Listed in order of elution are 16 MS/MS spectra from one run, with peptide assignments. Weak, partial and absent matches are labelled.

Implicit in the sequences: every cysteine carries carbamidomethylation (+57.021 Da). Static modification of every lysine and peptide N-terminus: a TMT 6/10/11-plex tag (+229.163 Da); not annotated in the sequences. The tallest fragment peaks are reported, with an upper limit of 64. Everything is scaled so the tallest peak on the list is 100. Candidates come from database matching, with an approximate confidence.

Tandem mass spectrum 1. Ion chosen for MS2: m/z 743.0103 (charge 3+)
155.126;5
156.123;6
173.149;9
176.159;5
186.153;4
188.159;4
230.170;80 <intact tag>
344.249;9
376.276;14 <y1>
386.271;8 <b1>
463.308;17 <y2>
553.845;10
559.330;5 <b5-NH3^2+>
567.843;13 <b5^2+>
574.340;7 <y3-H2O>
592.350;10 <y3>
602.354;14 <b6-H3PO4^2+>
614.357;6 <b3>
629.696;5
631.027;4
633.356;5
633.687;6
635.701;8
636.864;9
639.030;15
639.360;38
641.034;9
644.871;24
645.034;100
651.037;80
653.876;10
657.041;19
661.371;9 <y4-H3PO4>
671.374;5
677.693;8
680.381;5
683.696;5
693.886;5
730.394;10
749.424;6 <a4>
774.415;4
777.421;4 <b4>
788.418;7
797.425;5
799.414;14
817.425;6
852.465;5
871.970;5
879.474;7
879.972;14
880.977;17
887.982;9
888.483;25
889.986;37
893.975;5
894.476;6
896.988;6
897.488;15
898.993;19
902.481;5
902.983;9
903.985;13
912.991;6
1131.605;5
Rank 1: RNNYKS[Phospho]S[Phospho]S[Phospho]ESK (90%)
Modified residues: phosphorylation on S6, phosphorylation on S7 and phosphorylation on S8
Precursor mass error: -0.1 ppm
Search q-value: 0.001
Order taken from the database: none

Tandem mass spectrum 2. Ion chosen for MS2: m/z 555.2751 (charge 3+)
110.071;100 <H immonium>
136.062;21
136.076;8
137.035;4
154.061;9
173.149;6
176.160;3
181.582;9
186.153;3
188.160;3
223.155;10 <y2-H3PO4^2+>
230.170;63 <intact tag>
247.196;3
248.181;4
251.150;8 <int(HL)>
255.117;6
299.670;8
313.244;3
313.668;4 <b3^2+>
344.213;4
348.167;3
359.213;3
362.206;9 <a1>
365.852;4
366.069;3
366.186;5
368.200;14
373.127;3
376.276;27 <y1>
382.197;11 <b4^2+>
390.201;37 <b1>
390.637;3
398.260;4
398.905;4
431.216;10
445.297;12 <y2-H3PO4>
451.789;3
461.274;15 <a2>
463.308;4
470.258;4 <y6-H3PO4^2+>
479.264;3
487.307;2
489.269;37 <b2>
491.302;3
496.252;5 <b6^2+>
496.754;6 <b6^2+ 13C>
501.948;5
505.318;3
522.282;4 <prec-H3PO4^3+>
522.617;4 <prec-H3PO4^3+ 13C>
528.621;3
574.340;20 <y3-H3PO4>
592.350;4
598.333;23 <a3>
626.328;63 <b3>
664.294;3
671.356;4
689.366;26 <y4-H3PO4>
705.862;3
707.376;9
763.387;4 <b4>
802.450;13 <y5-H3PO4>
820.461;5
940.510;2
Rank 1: CVHHLDES[Phospho]K as its M+1 isotope (99%)
Modified residues: phosphorylation on S8
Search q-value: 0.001
Order taken from the database: L5-D6, E7-S8

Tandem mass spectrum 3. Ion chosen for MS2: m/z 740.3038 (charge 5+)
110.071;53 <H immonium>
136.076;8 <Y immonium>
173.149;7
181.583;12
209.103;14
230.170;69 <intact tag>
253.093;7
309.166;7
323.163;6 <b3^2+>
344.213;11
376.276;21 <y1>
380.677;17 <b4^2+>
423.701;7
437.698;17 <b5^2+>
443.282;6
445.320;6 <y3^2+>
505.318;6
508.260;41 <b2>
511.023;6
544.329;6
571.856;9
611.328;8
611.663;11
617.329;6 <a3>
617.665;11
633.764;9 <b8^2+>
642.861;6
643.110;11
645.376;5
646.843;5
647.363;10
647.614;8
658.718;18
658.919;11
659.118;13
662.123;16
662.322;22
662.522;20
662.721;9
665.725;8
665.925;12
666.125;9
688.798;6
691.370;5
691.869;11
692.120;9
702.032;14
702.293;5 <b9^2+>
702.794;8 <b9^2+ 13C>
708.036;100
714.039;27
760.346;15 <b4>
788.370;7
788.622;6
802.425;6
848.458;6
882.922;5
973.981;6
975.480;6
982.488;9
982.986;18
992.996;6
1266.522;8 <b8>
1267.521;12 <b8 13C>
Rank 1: YDHDNYNDHAHS[Phospho]Y[Phospho]S[Phospho]NHSS[Phospho]DRKK (20%); else YDHDNYNDHAHS[Phospho]Y[Phospho]S[Phospho]NHS[Phospho]SDRKK (20%); else YDHDNYNDHAHS[Phospho]YS[Phospho]NHS[Phospho]S[Phospho]DRKK (20%); else YDHDNYNDHAHSY[Phospho]S[Phospho]NHS[Phospho]S[Phospho]DRKK (15%)
The peaks do not settle the modification site.

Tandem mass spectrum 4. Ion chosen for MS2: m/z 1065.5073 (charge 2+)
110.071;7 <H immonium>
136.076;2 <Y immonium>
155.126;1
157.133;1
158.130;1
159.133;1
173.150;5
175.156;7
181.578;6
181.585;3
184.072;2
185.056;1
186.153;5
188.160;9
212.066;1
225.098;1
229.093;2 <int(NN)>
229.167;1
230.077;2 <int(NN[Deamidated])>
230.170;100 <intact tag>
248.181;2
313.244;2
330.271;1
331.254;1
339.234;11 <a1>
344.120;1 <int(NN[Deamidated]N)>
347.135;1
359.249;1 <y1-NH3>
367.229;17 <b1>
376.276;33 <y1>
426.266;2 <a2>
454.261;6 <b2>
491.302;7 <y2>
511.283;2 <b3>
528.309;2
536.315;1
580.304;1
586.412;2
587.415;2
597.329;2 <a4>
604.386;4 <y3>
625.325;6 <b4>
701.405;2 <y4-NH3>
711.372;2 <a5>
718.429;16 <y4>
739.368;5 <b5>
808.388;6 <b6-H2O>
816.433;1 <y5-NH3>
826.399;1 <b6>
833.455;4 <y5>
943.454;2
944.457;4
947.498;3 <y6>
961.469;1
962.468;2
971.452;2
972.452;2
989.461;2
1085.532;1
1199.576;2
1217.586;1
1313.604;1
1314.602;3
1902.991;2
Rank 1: HSGNNSY[Phospho]INN[Deamidated]NLDK as its M+1 isotope (90%)
Modified residues: phosphorylation on Y7 and deamidation on N10
Order taken from the database: Y7-I8

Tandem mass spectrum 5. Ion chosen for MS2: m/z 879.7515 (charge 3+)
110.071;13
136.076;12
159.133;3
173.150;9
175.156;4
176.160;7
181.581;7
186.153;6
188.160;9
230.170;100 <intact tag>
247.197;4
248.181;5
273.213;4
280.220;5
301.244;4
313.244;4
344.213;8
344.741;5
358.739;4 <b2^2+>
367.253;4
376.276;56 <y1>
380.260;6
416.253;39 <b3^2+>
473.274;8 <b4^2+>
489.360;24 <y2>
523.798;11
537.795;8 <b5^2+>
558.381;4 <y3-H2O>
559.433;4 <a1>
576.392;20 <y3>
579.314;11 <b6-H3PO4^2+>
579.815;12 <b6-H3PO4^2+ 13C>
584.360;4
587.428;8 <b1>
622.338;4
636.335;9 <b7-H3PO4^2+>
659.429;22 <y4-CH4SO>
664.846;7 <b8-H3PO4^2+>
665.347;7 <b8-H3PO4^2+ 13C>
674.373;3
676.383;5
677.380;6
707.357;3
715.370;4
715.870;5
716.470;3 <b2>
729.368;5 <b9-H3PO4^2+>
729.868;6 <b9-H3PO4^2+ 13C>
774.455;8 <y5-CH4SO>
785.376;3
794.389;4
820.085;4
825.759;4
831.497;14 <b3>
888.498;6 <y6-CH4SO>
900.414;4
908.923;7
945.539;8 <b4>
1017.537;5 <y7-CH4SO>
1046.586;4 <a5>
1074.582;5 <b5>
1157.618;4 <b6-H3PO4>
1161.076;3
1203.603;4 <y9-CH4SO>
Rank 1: KEDNET[Phospho]NGEENDM[Oxidation]SLK as its M+1 isotope (85%)
Modified residues: phosphorylation on T6 and oxidation on M13
Order taken from the database: T6-M13

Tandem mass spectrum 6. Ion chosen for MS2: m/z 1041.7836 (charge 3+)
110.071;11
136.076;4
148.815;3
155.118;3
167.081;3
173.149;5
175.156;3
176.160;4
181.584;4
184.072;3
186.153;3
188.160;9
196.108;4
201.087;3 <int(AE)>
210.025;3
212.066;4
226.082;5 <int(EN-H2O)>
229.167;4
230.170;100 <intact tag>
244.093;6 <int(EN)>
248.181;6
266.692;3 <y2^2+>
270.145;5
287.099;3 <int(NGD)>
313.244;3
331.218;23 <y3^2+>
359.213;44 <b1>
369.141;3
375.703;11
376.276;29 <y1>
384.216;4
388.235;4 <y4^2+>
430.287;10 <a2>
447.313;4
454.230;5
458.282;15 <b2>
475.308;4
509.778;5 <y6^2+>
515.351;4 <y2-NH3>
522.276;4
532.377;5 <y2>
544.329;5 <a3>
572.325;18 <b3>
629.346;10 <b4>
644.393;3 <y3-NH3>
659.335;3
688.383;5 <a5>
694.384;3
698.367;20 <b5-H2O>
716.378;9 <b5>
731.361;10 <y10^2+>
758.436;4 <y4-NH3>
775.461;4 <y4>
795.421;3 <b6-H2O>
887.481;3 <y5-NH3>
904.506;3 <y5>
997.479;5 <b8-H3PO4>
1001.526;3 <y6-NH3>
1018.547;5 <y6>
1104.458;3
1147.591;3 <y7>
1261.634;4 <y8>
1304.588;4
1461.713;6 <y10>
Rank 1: EVNGSPS[Phospho]DS[Phospho]LNGDAENENENERK as its M+1 isotope (75%); else EVNGS[Phospho]PSDS[Phospho]LNGDAENENENERK as its M+1 isotope (20%)
The peaks do not settle the modification site.

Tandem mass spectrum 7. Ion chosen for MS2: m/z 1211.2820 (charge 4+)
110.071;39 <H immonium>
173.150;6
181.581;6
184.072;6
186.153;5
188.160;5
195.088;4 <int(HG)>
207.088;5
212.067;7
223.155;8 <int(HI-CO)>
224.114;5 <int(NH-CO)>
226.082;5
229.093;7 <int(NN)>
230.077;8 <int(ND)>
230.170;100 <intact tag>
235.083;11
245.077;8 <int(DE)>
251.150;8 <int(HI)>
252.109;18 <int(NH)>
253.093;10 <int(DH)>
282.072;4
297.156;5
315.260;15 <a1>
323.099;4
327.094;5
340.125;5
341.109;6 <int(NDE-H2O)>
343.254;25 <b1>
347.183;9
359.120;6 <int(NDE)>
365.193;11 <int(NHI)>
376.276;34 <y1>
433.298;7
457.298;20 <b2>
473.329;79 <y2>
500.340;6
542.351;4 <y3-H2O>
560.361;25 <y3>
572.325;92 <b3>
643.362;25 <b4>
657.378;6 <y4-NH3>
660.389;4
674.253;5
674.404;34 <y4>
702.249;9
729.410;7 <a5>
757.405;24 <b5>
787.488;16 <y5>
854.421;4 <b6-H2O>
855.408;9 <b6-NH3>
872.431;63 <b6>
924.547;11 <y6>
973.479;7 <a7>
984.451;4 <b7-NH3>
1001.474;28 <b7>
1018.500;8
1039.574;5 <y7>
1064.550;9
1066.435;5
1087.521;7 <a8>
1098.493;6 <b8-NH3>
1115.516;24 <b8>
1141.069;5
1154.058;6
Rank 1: LNDANDENIS[Phospho]NDENNANDENNVNHINHGYNDDHLNSPK as its M+1 isotope (45%); else LNDANDENIS[Phospho]NDENNANDENNVNHIN[Deamidated]HGYNDDHLNSPK (5%)
The 1 Da shift has two readings: isotope or deamidation.

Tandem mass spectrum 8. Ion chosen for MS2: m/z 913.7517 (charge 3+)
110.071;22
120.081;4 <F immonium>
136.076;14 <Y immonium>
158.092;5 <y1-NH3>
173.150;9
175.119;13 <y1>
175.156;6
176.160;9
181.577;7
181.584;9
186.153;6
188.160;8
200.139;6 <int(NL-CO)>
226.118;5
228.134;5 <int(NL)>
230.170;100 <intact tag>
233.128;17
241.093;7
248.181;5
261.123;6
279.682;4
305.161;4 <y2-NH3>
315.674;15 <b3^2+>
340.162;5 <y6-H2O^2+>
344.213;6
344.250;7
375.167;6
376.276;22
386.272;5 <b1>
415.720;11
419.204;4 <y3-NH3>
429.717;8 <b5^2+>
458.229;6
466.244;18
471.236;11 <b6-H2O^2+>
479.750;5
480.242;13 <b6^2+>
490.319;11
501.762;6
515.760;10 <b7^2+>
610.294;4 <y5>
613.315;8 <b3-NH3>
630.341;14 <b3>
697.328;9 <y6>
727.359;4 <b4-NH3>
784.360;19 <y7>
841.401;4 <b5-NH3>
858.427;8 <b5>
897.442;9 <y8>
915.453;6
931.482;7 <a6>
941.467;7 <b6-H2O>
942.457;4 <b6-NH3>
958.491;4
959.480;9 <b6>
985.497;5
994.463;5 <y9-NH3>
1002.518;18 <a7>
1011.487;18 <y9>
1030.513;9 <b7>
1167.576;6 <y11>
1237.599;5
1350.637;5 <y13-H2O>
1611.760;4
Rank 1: REDNNTAPY[Phospho]NSGVNLSSSSNFR as its M+1 isotope (60%); else REDNNTAPYNS[Phospho]GVNLSSSSNFR as its M+1 isotope (35%)
The peaks do not settle the modification site.

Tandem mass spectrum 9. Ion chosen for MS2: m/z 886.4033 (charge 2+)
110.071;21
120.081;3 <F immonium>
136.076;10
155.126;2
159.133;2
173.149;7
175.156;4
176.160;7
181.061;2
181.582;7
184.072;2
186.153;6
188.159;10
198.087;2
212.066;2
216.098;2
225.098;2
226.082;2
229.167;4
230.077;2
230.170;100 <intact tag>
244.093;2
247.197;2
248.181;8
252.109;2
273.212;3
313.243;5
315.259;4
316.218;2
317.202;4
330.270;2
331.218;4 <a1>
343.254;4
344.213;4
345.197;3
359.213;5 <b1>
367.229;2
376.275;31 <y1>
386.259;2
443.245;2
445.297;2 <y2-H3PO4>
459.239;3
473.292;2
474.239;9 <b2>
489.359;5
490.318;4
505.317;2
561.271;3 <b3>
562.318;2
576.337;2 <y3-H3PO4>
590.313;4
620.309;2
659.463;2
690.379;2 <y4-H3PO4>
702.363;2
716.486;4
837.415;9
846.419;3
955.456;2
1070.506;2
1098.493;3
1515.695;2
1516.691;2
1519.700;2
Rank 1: EDSTSSFNMS[Phospho]K as its M+1 isotope (85%)
Modified residues: phosphorylation on S10
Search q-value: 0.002
Order taken from the database: T4-S10

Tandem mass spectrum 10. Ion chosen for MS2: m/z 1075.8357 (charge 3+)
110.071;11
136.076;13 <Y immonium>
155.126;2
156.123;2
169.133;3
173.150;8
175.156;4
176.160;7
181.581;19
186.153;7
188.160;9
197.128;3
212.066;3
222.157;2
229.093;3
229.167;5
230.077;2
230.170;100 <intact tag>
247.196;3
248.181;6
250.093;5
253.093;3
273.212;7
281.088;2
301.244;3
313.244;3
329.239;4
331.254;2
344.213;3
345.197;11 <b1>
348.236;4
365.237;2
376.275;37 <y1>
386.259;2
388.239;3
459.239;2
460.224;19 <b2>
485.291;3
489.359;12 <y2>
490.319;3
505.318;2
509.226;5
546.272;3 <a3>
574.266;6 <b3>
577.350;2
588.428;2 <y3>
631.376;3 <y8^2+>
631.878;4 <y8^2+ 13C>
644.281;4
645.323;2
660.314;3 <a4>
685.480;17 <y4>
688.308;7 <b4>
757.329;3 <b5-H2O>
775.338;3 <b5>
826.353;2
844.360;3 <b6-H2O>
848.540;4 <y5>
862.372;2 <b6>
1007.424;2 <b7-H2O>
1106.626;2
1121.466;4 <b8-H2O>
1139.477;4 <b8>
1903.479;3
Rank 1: DDNNSSYNINNS[Phospho]SNDREQYPVLK as its M+1 isotope (50%); else DDNNSSYNINNSS[Phospho]NDREQYPVLK as its M+1 isotope (45%)
The peaks do not settle the modification site.

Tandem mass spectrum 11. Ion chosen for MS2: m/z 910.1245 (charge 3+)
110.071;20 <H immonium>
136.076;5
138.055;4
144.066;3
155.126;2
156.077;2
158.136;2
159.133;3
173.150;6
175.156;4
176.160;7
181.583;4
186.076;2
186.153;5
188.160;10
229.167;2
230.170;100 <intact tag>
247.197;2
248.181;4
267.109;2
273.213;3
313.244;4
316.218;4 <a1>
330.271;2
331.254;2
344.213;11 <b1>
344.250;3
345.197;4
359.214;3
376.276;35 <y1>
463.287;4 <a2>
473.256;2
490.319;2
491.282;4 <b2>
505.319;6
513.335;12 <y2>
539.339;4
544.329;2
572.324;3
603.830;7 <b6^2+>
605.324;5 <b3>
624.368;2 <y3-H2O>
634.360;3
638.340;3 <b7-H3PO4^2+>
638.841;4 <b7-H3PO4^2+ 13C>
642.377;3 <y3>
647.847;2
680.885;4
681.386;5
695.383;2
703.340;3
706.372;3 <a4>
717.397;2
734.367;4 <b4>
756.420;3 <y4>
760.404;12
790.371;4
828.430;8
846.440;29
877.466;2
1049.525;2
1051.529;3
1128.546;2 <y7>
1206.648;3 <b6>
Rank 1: NFNEKDS[Phospho]LLNEENEHK as its M+1 isotope (99%)
Modified residues: phosphorylation on S7
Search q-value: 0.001
Order taken from the database: K5-D6, S7-L9, N10-E12

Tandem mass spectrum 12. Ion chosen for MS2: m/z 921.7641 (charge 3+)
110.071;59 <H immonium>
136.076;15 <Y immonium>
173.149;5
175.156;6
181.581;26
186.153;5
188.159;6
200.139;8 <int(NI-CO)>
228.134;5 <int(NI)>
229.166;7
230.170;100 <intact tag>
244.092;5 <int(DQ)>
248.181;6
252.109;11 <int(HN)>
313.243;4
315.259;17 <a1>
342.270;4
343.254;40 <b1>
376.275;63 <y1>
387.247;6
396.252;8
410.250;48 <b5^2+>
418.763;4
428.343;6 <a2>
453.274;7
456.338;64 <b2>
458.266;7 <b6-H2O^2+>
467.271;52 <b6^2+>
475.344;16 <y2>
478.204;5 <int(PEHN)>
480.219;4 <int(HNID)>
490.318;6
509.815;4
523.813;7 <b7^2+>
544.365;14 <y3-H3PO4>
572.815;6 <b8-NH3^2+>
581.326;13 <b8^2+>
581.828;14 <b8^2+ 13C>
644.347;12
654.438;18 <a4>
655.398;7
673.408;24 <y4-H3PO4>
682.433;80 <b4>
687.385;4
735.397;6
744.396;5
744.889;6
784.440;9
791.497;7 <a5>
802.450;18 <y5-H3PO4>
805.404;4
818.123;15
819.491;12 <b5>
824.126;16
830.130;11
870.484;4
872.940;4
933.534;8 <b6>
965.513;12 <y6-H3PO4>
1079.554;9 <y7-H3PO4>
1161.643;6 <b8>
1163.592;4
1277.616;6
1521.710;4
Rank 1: ILPEHNIDQDT[Phospho]NYEES[Phospho]VK as its M+1 isotope (98%)
Modified residues: phosphorylation on T11 and phosphorylation on S16
Order taken from the database: P3-E4, Q9-S16

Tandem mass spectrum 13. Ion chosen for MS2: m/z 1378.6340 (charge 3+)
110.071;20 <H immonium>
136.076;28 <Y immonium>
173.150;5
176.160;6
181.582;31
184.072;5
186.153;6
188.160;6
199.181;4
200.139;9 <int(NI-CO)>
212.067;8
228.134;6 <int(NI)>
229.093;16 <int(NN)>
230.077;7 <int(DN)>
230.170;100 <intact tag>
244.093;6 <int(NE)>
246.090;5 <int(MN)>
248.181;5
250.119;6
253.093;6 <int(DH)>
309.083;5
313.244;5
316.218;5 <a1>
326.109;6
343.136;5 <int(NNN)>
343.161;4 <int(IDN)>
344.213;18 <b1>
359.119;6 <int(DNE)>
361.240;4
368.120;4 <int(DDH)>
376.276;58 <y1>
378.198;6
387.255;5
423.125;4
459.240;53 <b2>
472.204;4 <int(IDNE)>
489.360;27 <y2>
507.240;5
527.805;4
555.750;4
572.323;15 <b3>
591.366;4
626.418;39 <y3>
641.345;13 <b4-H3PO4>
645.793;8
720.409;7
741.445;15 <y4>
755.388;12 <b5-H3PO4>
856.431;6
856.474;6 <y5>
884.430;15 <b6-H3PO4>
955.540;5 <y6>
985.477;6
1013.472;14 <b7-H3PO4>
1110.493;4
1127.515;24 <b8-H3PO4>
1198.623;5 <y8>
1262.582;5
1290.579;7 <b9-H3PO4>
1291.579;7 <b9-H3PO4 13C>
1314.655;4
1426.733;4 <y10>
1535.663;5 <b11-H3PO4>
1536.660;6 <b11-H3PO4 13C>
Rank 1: NDLS[Phospho]NEENYMNIYDNNNNIIIDNEVDDHLK as its M+1 isotope (99%)
Modified residues: phosphorylation on S4
Order taken from the database: S4-I20, I21-D22, N23-E24

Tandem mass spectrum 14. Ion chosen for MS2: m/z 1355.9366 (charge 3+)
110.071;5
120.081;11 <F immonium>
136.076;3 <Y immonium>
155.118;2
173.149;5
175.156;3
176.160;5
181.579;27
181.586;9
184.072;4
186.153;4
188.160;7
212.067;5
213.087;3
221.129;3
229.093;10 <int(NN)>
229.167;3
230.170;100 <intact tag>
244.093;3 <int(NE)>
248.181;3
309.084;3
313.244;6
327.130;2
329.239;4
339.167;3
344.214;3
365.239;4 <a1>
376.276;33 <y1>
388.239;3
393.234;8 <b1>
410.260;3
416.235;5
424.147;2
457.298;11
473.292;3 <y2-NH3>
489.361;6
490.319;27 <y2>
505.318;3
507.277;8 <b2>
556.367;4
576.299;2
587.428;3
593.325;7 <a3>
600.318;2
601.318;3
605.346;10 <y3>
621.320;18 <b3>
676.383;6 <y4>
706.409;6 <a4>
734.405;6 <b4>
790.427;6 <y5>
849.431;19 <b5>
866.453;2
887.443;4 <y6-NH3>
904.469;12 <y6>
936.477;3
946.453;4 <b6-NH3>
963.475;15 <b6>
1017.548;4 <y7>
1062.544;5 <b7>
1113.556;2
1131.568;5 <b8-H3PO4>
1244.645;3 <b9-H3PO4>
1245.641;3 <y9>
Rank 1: YNNIDNVS[Phospho]IS[Phospho]SEDINNETFFNNNINNADNK as its M+1 isotope (30%); else YNNIDNVS[Phospho]ISS[Phospho]EDINNETFFNNNINNADNK as its M+1 isotope (25%); else YNNIDNVS[Phospho]ISSEDINNET[Phospho]FFNNNINNADNK as its M+1 isotope (25%); else YNNIDNVSIS[Phospho]S[Phospho]EDINNETFFNNNINNADNK as its M+1 isotope (5%)
The peaks do not settle the modification site.

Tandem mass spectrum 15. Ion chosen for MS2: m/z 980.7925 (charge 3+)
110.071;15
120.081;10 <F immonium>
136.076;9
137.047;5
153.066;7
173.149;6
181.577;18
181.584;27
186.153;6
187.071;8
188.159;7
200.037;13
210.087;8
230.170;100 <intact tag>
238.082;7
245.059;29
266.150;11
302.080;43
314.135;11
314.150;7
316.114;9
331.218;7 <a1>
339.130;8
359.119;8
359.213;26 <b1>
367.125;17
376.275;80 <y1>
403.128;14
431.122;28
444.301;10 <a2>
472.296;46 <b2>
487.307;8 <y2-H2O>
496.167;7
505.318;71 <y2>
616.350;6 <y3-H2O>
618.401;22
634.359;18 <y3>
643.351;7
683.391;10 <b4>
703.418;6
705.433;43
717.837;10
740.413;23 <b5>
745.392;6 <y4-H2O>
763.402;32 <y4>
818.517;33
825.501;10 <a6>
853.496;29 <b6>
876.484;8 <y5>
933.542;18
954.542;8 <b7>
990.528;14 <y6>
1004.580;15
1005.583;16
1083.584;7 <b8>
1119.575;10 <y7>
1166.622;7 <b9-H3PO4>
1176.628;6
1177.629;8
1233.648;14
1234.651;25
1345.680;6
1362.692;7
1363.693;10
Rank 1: EIPNGITET[Phospho]FES[Phospho]IENIEEEK as its M+1 isotope (98%)
Modified residues: phosphorylation on T9 and phosphorylation on S12
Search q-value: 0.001
Order taken from the database: P3-N4, T9-I13

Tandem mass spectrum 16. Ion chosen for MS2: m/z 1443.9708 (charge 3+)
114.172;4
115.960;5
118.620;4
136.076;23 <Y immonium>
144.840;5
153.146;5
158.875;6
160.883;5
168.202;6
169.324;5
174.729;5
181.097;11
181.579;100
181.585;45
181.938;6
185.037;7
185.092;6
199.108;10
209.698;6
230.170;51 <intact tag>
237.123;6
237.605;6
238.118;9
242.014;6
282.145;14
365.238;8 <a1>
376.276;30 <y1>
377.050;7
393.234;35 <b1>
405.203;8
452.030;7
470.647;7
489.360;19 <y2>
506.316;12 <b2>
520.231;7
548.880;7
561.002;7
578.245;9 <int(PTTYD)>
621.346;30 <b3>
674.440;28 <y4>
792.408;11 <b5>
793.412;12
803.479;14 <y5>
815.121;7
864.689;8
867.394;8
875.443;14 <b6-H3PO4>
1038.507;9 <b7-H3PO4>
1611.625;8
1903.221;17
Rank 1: YIDGNT[Phospho]YDS[Phospho]NIYSANNGIPTTYDYT[Phospho]QIEGQLK (15%); else YIDGNT[Phospho]YDS[Phospho]NIYS[Phospho]ANNGIPTTYDYTQIEGQLK (15%); else YIDGNT[Phospho]YDS[Phospho]NIYSANNGIPTTYDY[Phospho]TQIEGQLK (15%); else YIDGNT[Phospho]YDS[Phospho]NIYSANNGIPT[Phospho]TYDYTQIEGQLK (10%)
The peaks do not settle the modification site.

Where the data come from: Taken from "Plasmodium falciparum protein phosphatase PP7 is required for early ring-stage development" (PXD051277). Material from Plasmodium falciparum 3D7 was analysed. Conditions of this sample: strain: 3D7 DiCre PP7-HA:loxP; material: schizonts (saponin-lysed parasite pellet); medium: RPMI 1640 with Albumax II in human erythrocytes; extract: SMOAC phosphopeptide enrichment, basic reversed-phase fractionation; tmt channels: vehicle (DMSO) vs rapamycin-induced PP7 disruption, 5 each; fraction: fraction 4. For digestion, trypsin was used. MS2 spectra: HCD, acquired on Orbitrap Eclipse.